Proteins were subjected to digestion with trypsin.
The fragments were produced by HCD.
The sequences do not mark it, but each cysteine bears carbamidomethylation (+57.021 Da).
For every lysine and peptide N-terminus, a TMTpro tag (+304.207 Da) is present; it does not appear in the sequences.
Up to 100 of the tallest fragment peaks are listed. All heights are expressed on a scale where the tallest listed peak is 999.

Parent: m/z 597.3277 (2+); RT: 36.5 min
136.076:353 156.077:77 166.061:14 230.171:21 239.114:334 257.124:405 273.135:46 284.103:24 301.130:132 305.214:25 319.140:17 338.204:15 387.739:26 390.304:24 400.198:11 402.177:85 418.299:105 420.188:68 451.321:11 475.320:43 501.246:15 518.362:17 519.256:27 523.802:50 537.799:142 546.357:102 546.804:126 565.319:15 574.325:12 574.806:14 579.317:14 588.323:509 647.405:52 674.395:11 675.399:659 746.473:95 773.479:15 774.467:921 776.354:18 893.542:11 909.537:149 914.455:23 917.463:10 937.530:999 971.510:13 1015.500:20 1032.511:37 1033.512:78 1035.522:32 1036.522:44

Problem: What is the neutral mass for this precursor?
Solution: The calculation (m/z − 1.00728) × 2 returns 1192.641 Da.

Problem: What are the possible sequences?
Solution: LGAEVYHT
Confidence: firm

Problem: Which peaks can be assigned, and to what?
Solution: 937.530 is b6, 774.467 is b5, 675.399 is b4, 588.323 is prec-H2O++, 257.124 is y2, 136.076 is immonium Y, 239.114 is y2-H2O, 909.537 is a6, 537.799 is b7++, 301.130 is internal YH, 418.299 is b1, 546.357 is b3, 746.473 is a5, 402.177 is y3-H2O, 420.188 is y3, 647.405 is a4, 273.135 is internal YH-CO, 475.320 is b2, 519.256 is y4, 305.214 is tag ion, 390.304 is a1, 776.354 is y7, 518.362 is a3, 501.246 is y4-H2O, 400.198 is internal VYH

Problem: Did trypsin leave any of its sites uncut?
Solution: No missed sites.